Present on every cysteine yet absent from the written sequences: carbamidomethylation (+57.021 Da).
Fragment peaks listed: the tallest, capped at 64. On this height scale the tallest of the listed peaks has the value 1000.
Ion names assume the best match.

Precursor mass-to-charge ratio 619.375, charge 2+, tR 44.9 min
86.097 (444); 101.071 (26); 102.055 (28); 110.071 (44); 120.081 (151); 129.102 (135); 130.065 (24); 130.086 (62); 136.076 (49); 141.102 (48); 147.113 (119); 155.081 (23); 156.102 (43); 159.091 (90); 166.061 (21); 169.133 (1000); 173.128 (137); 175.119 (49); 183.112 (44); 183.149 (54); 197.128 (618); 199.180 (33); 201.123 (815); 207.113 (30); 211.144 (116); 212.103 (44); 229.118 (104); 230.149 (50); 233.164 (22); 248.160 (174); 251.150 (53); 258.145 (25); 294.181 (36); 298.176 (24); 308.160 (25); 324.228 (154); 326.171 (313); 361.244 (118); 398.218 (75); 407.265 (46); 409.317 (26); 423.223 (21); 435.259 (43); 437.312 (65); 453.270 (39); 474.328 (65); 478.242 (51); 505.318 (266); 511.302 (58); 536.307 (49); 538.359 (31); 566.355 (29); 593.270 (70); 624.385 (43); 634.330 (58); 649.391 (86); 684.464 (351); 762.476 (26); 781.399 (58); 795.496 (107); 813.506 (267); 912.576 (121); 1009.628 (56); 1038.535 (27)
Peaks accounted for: y1 147.113; y2 248.160; y3 361.244; y4 474.328; y6 684.464; y7 813.506; y8 912.576; y9 1009.628; y9^2+ 505.318; b2 229.118; b3 326.171; y1-H2O 129.102; y1-NH3 130.086; y2-H2O 230.149; y7-H2O 795.496; b3-H2O 308.160; a2 201.123; a3 298.176; int PV-CO 169.133; int IP-CO 183.149; int PV 197.128; int IP 211.144; int PII 324.228; int PVEP 423.223; int PIII 437.312; int EPII 453.270; int PVEPI 536.307; int PIIIT 538.359; int PVEPII 649.391; L/I immonium 86.097; E immonium 102.055
Peptide matches: {"DIPVEPIIITK": "99%"}
Elemental formula: C58H100N12O17
Calculated monoisotopic mass: 1236.7329 Da
Share of listed intensity explained: 79%
Bonds covered: 8 of 10
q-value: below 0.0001
Protein: Peptidyl-prolyl cis-trans isomerase (rotA, B6EIB9)
Taxon: Aliivibrio salmonicida
Residues whose order the peaks leave open: D1-I2, P6-I7

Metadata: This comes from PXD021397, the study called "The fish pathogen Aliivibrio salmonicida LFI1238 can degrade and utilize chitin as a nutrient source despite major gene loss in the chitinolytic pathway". Source organism: Aliivibrio salmonicida LFI1238. Conditions of this sample: strain: LFI1238; medium: minimal medium with 1% beta-chitin as sole carbon source; time: mid-exponential phase. Peptides were generated by digestion with trypsin. For these measurements the instrument was Q Exactive and fragmentation was done by HCD.